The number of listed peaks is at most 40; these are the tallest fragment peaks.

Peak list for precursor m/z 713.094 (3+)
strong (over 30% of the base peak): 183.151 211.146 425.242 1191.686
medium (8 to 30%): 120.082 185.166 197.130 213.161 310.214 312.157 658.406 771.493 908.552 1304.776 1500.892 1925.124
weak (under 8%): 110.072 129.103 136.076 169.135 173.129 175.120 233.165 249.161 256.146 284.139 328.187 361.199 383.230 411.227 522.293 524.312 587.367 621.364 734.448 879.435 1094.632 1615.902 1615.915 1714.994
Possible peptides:
  VIPLVDPVIPWHLAIIWR - 99%
Calculated monoisotopic mass: 2136.2612 Da; Bond coverage: 15 of 17; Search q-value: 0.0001; Protein match: Uncharacterized HTH-type transcriptional regulator YwbI (ywbI, P39592); Position in protein: 255-272; Taxon: Bacillus subtilis; Precursor neutral mass: 2136.260 Da
Ions assigned: 110.072 [imm. H], 169.135 [internal PV-28], 175.120 [y1], 183.151 [internal IP-28], 185.166 [a2], 197.130 [internal PV], 211.146 [internal IP], 213.161 [b2], 256.146 [internal PW-28], 284.139 [internal PW], 310.214 [b3], 312.157 [internal VDP], 328.187 [internal LVD], 361.199 [y2], 411.227 [internal VDPV], 425.242 [internal PLVD], 522.293 [internal PLVDP], 587.367 [y4], 621.364 [internal PLVDPV], 658.406 [y5], 734.448 [b7], 771.493 [y6], 908.552 [y7], 1094.632 [y8], 1191.686 [y9], 1304.776 [y10], 1500.892 [y12], 1615.915 [y13], 1714.994 [y14], 1925.124 [y16]

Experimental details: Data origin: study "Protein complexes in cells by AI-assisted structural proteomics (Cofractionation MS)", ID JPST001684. Sample origin: Bacillus subtilis subsp. subtilis str. 168. Conditions of this sample: strain: 168. The sample was digested using trypsin. Source instrument: Q Exactive.